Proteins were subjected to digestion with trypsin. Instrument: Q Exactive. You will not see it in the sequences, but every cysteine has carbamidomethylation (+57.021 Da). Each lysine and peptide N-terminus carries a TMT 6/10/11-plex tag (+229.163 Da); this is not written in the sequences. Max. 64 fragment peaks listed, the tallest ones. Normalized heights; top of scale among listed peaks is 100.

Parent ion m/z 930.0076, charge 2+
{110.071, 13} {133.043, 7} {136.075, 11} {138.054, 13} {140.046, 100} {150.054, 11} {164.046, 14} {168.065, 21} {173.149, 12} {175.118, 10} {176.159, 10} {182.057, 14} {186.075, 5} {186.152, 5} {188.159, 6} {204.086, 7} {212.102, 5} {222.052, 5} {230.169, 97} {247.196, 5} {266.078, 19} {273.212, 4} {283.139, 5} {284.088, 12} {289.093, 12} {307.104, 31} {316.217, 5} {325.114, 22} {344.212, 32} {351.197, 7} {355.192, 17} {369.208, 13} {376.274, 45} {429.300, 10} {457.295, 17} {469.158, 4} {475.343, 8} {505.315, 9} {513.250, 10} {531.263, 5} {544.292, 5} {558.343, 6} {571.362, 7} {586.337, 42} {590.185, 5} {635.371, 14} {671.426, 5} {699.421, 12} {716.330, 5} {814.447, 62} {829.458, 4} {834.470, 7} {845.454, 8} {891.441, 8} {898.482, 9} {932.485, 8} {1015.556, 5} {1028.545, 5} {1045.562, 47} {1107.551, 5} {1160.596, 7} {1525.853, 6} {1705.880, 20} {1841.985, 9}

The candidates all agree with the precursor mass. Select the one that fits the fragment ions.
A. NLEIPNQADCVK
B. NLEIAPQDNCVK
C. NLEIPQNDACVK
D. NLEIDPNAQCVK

Which one? D, NLEIDPNAQCVK. How many b and y ions does each candidate match? 8 for A, 8 for B, 8 for C and 11 for D.

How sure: secure
Annotation: 133.043 (C(cam) immonium), 230.169 (tag ion), 283.139 (int. PNA), 316.217 (a1), 344.212 (b1), 376.274 (y1), 429.300 (a2), 457.295 (b2), 475.343 (y2), 558.343 (a3), 586.337 (b3), 635.371 (y3), 671.426 (a4), 699.421 (b4), 814.447 (b5), 834.470 (y5), 1045.562 (y7), 1160.596 (y8)